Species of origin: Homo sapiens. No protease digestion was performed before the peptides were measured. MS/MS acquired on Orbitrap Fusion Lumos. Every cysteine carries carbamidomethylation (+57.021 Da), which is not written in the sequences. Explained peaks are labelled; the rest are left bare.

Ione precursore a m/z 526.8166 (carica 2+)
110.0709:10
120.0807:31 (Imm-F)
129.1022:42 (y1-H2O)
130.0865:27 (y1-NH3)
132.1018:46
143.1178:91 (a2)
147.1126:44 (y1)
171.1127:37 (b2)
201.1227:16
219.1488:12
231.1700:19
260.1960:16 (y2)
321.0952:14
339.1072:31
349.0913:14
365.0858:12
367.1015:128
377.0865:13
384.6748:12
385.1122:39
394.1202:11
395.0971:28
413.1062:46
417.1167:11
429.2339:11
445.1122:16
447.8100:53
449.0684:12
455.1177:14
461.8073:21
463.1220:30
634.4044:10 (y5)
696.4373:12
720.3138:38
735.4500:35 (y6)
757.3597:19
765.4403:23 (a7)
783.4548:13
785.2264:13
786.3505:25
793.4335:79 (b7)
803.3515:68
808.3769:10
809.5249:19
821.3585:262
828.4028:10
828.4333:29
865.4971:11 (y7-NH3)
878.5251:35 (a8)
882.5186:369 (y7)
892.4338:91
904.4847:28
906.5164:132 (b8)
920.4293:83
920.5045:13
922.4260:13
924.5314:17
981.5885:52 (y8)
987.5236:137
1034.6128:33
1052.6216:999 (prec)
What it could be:
1) AVFTRFALK (prob. 0.99)
Mods: none
Theoretical neutral mass: 1051.6179 Da
Precursor mass error: +0.8 ppm
Bonds covered: 6 of 8
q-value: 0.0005
Taxon: Homo sapiens
Measured neutral mass: 1051.619 Da
Order not shown by the fragments: R5-A7